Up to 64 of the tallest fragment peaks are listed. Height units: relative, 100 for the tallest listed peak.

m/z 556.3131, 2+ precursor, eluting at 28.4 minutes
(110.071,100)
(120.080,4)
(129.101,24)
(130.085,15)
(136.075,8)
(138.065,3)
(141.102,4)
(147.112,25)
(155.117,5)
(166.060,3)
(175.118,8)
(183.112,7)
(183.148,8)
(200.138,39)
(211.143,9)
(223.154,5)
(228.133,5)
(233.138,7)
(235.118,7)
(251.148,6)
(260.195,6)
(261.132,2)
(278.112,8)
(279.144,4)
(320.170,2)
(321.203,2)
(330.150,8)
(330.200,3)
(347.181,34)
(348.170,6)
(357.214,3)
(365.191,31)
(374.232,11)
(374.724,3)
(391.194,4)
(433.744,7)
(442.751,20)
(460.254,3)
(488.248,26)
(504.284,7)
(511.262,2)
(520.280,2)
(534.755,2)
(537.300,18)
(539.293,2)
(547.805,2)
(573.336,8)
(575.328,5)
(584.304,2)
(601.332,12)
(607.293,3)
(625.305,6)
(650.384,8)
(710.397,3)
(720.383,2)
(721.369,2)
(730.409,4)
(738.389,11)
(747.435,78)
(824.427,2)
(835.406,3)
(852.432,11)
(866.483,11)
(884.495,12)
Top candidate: NIHPIYNIK (99%)
Modifications: none; Theoretical neutral mass: 1110.6186 Da; Mass error: -6.2 ppm; Intensity explained: 80%; Protein's organism: Homo sapiens; Residues whose order the peaks leave open: N1-I2
Peak identities:
(110.071,100) immonium H
(120.080,4) none
(129.101,24) y1-H2O
(130.085,15) y1-NH3
(136.075,8) immonium Y
(138.065,3) none
(141.102,4) none
(147.112,25) y1
(155.117,5) none
(166.060,3) none
(175.118,8) none
(183.112,7) none
(183.148,8) int PI-CO
(200.138,39) a2
(211.143,9) int PI
(223.154,5) int IH-CO
(228.133,5) b2
(233.138,7) none
(235.118,7) int HP
(251.148,6) int IH
(260.195,6) y2
(261.132,2) none
(278.112,8) int YN
(279.144,4) none
(320.170,2) none
(321.203,2) none
(330.150,8) none
(330.200,3) none
(347.181,34) b3-H2O
(348.170,6) none
(357.214,3) y3-NH3
(365.191,31) b3
(374.232,11) none
(374.724,3) none
(391.194,4) int IYN
(433.744,7) none
(442.751,20) y7 2+
(460.254,3) none
(488.248,26) int PIYN
(504.284,7) none
(511.262,2) int HPIY
(520.280,2) none
(534.755,2) none
(537.300,18) y4
(539.293,2) none
(547.805,2) precursor-NH3 2+
(573.336,8) none
(575.328,5) b5
(584.304,2) none
(601.332,12) int PIYNI
(607.293,3) none
(625.305,6) none
(650.384,8) y5
(710.397,3) a6
(720.383,2) b6-H2O
(721.369,2) b6-NH3
(730.409,4) y6-NH3
(738.389,11) b6
(747.435,78) y6
(824.427,2) none
(835.406,3) b7-NH3
(852.432,11) b7
(866.483,11) none
(884.495,12) y7

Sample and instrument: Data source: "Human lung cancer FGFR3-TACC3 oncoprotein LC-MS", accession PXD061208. This sample is of Homo sapiens origin. The sample: strain: A549; material: cell lysate immunoprecipitate; extract: anti-FLAG immunoprecipitation. Protease: trypsin. Data were collected with HCD fragmentation on Orbitrap Exploris 480.